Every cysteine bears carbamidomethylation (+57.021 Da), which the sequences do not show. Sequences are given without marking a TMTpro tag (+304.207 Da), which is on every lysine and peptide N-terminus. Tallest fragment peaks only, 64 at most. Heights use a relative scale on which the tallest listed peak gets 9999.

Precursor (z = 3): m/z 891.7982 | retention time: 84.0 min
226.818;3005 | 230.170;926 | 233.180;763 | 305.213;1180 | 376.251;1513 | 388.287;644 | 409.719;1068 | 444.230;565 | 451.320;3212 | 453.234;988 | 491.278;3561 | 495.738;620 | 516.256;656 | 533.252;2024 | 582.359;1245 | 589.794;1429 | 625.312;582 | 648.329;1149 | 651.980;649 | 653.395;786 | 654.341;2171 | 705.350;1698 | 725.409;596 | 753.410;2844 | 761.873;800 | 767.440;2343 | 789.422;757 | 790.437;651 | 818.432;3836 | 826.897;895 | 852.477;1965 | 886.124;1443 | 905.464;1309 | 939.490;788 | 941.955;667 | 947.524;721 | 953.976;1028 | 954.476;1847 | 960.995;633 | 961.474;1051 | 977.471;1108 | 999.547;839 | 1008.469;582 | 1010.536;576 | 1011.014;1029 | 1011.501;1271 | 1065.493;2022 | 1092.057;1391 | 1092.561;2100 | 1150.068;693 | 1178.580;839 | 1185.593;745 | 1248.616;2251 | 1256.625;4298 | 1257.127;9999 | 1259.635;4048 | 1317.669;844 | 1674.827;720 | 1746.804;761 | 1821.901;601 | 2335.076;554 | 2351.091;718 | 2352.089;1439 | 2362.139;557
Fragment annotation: 451.320 y1 +K | 582.359 y2 +M | 653.395 y3 +A | 767.440 y4 +N | 961.474 y6 +GD[+21.9819] | 1317.669 y10 | 1674.827 y14 | 1821.901 y15 +F | 960.995 y16++ +V | 1092.057 y18++ +YV | 376.251 b1 +A | 491.278 b2 +D | 654.341 b3 +Y | 753.410 b4 +V | 852.477 b5 +V | 999.547 b6 +F | 886.124 prec-NH3+++ | 305.213 whole tag | 1092.561 y18++ isotope
Candidates:
* ADYVVFNGSVGSLVGDNAMK + a sodium ion in place of a proton (+21.982 Da) (site open) | 90%
Source protein: Copper-containing nitrite reductase (Bd2608, Q6MK08); Taxon: Bdellovibrio bacteriovorus

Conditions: Protein digestion was performed with trypsin. Instrument = Orbitrap Fusion Lumos.